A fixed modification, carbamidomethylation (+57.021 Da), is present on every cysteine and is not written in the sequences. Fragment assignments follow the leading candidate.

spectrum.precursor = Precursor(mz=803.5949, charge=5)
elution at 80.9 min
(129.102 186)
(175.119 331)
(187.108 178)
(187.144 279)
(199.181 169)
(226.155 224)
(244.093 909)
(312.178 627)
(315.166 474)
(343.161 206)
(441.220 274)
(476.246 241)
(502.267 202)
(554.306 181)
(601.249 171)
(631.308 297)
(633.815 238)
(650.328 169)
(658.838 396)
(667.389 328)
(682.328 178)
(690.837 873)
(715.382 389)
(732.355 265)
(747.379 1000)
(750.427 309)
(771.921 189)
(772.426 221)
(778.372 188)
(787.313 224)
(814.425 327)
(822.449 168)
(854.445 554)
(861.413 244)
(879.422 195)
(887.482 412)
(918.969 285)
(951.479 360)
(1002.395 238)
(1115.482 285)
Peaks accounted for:
- y12^2, 747.38
- b3, 244.09
- y11^2, 690.84
- y2, 312.18
- y14^2, 854.45
- a4, 315.17
- y7-CH4SO, 887.48
- y11-CH4SO^2, 658.84
- y12-CH4SO^2, 715.38
- y7, 951.48
- y1, 175.12
- y5, 667.39
- y6, 814.43
- y6-CH4SO, 750.43
- internal PKEFE, 631.31
- b11, 1115.48
- y15^2, 918.97
- y3, 441.22
- internal PKEFET, 732.36
- y7^2, 476.25
- b10, 1002.40
- y10^2, 633.82
- b8, 787.31
- internal PK, 226.16
- b4, 343.16
- internal FPKE, 502.27
- y4, 554.31
- y11-NH3^2, 682.33
- b6, 601.25
- y14-CH4SO^2, 822.45
Hits:
1. AGDVEEDASQLIFPKEFETAETLLNSEVHM[+15.9949]LLEHR - 99%
Modifications: oxidation on M30
Chemical formula: C175H273N45O61S
Calculated mass: 4012.9364 Da
Matched intensity: 84%
Cleavages seen: 18 of 34
From protein: DNA-directed RNA polymerase II subunit RPB4 (POLR2D, O15514)
Taxon: Homo sapiens
Residues the ladder does not order: A1-D3, D7-A8, S9-Q10, I12-A20, T22-L23, S26-V28

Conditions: Origin (species): Homo sapiens. Sample details: clinical group: histologically normal; time: fetal; material: ovary; extract: basic reversed-phase peptide fractionation; method: basic reversed-phase fractionation, LTQ Orbitrap Elite; fraction: 18. The digestion used trypsin. Fragmentation | HCD.